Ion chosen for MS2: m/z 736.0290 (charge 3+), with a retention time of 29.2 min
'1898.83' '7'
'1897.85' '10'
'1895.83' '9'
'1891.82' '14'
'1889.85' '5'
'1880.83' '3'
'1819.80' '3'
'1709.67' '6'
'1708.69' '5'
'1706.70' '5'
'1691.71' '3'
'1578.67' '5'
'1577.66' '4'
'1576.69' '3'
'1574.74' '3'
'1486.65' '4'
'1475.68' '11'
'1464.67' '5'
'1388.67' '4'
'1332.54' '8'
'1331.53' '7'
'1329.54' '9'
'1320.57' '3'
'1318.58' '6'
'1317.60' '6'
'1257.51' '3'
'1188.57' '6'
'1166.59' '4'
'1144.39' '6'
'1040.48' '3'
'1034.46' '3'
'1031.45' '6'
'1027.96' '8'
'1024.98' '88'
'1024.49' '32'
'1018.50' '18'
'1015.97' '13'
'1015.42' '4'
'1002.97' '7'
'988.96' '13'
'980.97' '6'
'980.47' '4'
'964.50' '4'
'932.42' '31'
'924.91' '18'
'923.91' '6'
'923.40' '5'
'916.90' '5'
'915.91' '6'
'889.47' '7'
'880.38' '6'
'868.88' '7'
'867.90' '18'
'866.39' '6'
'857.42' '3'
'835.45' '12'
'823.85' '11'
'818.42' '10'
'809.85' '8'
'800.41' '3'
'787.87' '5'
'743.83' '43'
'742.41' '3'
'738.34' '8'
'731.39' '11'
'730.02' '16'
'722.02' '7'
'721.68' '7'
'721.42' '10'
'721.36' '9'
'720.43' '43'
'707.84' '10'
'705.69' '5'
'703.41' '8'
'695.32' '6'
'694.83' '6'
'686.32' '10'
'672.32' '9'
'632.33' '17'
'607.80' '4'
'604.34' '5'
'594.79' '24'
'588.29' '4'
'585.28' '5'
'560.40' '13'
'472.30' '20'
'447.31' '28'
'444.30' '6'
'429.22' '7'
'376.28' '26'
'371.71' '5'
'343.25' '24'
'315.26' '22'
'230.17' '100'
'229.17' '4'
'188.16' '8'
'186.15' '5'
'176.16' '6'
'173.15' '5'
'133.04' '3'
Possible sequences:
1) [TMT6plex]-IEC[Carbamidomethyl]VSAETTEDC[Carbamidomethyl]IAK[TMT6plex] with a sodium ion in place of a proton (+21.982 Da); the site is not settled, probability 90%
Labelled peaks: imm(C(cam)) 133.04, whole tag 230.17, a1 315.26, b1 343.25, y1 376.28, y5^2 429.22, a2 444.30, y2 447.31, b2 472.30, y3 560.40, y8^2 594.79, a3 604.34, b3 632.33, y10-NH3^2 686.32, y10^2 694.83, y4-NH3 703.41, y4 720.43, precursor-H2O^3 730.02, b4 731.39, y11^2 738.34, y12^2 787.87, b5-H2O 800.41, b5 818.42, y13^2 867.90, b6 889.47, y14-H2O^2 923.40, y14-NH3^2 923.91, y14^2 932.42, b7 1018.50, y8 1188.57, y11 1475.68, b11 1486.65, y12 1574.74

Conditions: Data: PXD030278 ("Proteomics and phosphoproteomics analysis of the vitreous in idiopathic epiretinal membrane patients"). The sample was sourced from Homo sapiens. The sample was digested using trypsin. MS2 spectra: HCD, acquired on Orbitrap Exploris 480.